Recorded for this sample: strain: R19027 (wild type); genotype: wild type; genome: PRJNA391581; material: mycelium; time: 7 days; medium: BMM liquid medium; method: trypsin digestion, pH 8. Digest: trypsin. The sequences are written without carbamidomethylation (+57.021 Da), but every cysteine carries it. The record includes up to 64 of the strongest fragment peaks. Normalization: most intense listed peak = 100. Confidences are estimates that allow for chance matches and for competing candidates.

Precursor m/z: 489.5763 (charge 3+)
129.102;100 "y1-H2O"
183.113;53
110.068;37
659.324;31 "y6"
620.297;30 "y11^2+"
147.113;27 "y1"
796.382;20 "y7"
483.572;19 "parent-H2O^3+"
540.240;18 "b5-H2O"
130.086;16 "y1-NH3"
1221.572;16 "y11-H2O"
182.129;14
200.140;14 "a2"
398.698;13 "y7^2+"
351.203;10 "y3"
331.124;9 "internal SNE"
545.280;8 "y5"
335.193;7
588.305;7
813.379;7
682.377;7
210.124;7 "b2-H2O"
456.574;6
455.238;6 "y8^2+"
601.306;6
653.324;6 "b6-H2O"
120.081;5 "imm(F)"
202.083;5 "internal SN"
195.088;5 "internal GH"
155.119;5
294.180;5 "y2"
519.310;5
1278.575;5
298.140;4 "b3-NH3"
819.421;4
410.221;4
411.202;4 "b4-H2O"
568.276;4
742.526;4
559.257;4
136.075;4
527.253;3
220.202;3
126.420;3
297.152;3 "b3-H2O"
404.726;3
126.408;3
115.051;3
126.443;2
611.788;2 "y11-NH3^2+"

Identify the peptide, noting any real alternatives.
QVSNELHNGHGFK - 99%

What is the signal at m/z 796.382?
m/z 796.382 is identified as y7, representing the last 7 residues (HNGHGFK), charge 1+.